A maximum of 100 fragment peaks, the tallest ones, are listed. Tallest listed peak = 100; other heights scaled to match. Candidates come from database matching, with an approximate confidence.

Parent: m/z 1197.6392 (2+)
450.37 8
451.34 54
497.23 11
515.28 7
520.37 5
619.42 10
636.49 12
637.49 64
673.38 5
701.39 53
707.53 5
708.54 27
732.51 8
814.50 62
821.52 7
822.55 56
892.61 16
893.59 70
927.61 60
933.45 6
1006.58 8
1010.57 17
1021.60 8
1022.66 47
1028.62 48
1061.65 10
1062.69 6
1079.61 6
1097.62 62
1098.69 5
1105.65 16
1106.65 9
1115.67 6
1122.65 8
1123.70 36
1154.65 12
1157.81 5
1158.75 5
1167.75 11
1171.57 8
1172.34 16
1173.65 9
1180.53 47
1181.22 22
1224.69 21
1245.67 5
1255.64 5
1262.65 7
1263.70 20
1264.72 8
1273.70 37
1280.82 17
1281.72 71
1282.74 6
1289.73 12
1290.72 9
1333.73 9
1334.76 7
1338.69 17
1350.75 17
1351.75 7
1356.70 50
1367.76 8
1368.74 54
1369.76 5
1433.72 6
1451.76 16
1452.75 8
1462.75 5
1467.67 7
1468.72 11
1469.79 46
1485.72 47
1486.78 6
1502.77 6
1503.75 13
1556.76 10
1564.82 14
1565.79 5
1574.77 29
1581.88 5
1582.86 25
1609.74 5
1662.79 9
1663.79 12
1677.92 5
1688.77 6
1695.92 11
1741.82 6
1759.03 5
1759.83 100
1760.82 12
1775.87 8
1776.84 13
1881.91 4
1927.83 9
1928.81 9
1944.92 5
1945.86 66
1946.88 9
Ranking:
#1 [TMTpro]-NTVLC[Carbamidomethyl]NVVEQFLQADLAR, 90%
Molecular formula: C98[13C]7H173N27[15N]2O32S
Calculated mass: 2393.2698 Da
Intensity explained: 11%
Bonds covered: 9 of 17
From protein: E3 ubiquitin/ISG15 ligase TRIM25 (TRIM25, Q14258)
Location: 66-83
Taxon: Homo sapiens
Observed mass: 2393.264 Da
Labelled peaks: 892.61 b5 | 1105.65 b7 | 1289.73 y11 | 636.49 y11-18(2+) | 1663.79 y14+i | 619.42 b3 | 1061.65 y9 | 1662.79 y14 | 1290.72 y11+i | 1106.65 b7+i | 1333.73 b9 | 1173.65 y10-17 | 732.51 b4 | 1775.87 y15 | 1006.58 b6 | 1334.76 b9+i | 1062.69 y9+i | 1502.77 y13 | 933.45 y8 | 1433.72 a10 | 1759.03 y15-17 | 520.37 b2 | 673.38 y6

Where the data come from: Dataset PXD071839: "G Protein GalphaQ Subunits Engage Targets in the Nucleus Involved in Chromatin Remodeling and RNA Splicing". Taxonomy: Homo sapiens. Sample conditions: strain: HEK293A; material: cells; extract: streptavidin pulldown of biotinylated proteins; multiplexed conditions: Galphaq(Q209L)-TurboID, Galphaq(wild type)-TurboID, TurboID-CaaX control. Proteins were proteolysed with trypsin. The measurements used Orbitrap Fusion as the mass spectrometer and CID for fragmentation. Expect fragment mass errors of up to 0.5 m/z.